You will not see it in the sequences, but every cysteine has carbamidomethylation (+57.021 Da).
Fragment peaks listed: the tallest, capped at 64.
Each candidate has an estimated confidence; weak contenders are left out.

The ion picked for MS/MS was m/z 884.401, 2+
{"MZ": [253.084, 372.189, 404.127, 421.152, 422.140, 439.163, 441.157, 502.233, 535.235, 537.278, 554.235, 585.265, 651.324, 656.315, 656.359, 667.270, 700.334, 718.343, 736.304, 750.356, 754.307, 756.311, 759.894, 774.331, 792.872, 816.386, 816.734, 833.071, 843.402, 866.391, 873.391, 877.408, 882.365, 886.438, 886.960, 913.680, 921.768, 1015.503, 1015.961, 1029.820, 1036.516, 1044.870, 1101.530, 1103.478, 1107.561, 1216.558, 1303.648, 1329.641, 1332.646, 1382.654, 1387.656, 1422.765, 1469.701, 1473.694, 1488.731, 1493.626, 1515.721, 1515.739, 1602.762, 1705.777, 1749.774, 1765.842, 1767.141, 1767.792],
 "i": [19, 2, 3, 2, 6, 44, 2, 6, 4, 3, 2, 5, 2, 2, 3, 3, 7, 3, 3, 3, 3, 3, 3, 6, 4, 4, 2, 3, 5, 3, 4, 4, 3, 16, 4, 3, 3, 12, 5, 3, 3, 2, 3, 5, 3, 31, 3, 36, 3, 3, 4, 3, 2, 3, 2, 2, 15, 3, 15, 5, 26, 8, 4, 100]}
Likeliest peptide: LQGTHYSVQSDIWSM(+15.99)
Estimated confidence: 0.99
Modifications: oxidation on M15
Chemical formula: C77H114N20O26S
Calculated mass: 1766.7934 Da
Backbone bonds with an ion: 9 of 14
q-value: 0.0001
Termini: one end was not made by the enzyme
Stretches of unproven order: L1-H5, S7-V8
Peak identities:
253.084 → y2
439.163 → y3
667.270 → y5
754.307 → y6
882.365 → y7
537.278 → b5
700.334 → b6
886.438 → b8
1101.530 → b10
1216.558 → b11
1329.641 → b12
1515.721 → b13
1602.762 → b14
421.152 → y3-H2O
736.304 → y6-H2O
656.315 → b12-H2O(2+)
792.872 → b14-H2O(2+)
1767.792 → prec
502.233 → internal SDIW

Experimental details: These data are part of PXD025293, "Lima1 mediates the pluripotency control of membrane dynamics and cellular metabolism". The sample was taken from Mus musculus. The study examines the role of Lima1 in mouse embryos and pluripotent stem cells, including its control by the naive pluripotency circuit and its function in membrane blebbing and mitochondrial energetics. This proteomics dataset identifies potential Lima1 interactors by proximity-dependent biotinylation followed by enrichment of biotinylated peptides. Conditions of this sample: treatment: proximity-dependent biotinylation of Lima1 interactors; extract: anti-biotin antibody enrichment of biotinylated peptides. Digestion was done with trypsin. Spectrometer: timsTOF Pro. Where isotope peaks gave a fragment's charge, it was converted to its singly charged m/z.